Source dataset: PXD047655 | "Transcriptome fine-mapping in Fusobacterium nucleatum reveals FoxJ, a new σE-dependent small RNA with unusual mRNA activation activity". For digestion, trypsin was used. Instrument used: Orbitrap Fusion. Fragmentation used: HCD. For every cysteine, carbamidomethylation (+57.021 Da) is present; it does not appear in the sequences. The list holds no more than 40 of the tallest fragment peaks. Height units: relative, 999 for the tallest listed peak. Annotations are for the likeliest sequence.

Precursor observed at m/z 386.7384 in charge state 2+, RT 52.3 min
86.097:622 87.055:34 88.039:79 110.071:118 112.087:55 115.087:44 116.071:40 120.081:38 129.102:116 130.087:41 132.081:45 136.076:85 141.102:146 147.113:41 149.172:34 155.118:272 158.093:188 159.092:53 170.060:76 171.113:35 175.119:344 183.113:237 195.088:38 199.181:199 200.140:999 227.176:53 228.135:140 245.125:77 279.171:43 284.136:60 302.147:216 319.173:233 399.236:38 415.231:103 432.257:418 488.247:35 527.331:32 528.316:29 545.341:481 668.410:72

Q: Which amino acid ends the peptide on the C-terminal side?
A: Arginine (R).

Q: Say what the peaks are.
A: 175.119: y1 +R, 319.173: y3 +GS, 432.257: y4 +I, 545.341: y5 +I, 228.135: b2 +NI, 158.093: y1-17, 245.125: y2-17, 302.147: y3-17, 415.231: y4-17, 527.331: y5-18, 528.316: y5-17, 87.055: a1, 200.140: a2, 171.113: int IG, 199.181: int II-28, 227.176: int II, 86.097: L/I immonium, 112.087: R-17 immonium

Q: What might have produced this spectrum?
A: NIIIGSR [0.98]

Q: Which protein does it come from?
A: Porphobilinogen deaminase (hemC, Q8RFP5), residues 4 to 10.

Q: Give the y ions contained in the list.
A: y1, y3, y4 and y5.

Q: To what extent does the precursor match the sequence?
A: Calculation gives m/z 386.7374, hence an error of +2.5 ppm.